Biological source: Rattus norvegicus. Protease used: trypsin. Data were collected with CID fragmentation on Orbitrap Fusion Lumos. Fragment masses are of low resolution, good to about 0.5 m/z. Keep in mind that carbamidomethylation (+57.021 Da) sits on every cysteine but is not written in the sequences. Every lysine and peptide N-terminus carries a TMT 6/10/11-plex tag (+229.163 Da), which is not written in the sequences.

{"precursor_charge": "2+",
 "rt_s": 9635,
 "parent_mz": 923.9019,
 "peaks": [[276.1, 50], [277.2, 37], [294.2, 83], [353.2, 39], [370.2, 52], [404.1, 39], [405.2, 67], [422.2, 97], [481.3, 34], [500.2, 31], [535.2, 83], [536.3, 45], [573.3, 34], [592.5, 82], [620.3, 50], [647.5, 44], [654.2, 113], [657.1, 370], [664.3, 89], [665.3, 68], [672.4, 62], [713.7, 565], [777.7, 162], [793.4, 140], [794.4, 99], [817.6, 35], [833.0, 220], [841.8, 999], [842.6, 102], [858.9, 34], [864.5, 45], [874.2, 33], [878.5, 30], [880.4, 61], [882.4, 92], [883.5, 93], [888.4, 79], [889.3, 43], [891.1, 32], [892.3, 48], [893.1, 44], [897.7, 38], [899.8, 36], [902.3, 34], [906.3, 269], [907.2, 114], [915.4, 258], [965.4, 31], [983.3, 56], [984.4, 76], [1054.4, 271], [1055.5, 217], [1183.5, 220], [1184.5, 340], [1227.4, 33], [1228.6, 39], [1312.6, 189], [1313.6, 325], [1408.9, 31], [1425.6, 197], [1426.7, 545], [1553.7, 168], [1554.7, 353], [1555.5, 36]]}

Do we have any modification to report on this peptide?
Yes; oxidation on M5.

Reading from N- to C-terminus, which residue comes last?
Phenylalanine, i.e. F.

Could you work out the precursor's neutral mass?
The expression (m/z − 1.00728) × 2 evaluates to 1845.789 Da.

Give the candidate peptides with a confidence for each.
CTEDM(+15.99)TAEELQQF (very strong, 99%)

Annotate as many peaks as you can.
| m/z | ion |
|---|---|
| 294.2 | y(2) +QF |
| 422.2 | y(3) +Q |
| 535.2 | y(4) +L |
| 664.3 | y(5) +E |
| 793.4 | y(6) +E |
| 864.5 | y(7) +A |
| 1227.4 | y(10) +DM(+15.99)T |
| 620.3 | b(3) +CTE |
| 882.4 | b(5) +DM(+15.99) |
| 983.3 | b(6) +T |
| 1054.4 | b(7) +A |
| 1183.5 | b(8) +E |
| 1312.6 | b(9) +E |
| 1425.6 | b(10) +L |
| 1553.7 | b(11) +Q |
| 276.1 | y(2)-18 |
| 404.1 | y(3)-18 |
| 405.2 | y(3)-17 |
| 1055.5 | b(7)+i |